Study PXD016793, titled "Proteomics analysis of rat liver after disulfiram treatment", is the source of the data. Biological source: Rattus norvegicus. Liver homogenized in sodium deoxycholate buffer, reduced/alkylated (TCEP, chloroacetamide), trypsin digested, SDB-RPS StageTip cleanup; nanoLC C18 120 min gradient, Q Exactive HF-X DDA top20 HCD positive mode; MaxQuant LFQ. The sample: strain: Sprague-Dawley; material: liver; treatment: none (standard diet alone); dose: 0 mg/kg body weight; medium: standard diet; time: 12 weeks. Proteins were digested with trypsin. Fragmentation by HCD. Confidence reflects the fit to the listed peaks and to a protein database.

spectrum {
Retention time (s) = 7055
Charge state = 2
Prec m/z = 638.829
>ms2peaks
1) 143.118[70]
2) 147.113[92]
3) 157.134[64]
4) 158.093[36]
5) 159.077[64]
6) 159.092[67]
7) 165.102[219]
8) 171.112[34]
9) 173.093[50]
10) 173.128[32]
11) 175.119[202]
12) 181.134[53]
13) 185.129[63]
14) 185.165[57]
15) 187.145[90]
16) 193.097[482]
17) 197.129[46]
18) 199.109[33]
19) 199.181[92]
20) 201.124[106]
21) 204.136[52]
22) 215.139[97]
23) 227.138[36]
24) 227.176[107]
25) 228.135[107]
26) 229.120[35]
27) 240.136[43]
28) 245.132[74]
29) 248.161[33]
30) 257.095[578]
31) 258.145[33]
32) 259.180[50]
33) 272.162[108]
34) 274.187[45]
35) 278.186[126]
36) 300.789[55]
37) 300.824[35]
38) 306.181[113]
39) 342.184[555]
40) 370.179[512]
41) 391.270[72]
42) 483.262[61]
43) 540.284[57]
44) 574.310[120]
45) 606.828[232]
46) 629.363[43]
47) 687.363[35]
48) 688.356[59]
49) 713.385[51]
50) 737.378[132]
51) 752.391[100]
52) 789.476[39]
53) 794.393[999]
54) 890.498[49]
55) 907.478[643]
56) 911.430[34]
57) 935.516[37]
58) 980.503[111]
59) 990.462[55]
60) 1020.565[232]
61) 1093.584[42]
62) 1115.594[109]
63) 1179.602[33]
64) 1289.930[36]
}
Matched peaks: 143.118 [int(LG-CO)]; 158.093 [y1-NH3]; 159.092 [W immonium]; 171.112 [int(LG)]; 175.119 [y1]; 199.181 [int(IL-CO)]; 227.176 [int(IL)]; 245.132 [int(MI)]; 257.095 [b2]; 274.187 [y2]; 342.184 [a3]; 370.179 [b3]; 483.262 [b4]; 540.284 [b5]; 574.310 [y4]; 737.378 [y5]; 794.393 [y6]; 907.478 [y7]; 1020.565 [y8]
Likeliest peptide: [+27.9949]-PMILGYWNVR (more likely than not)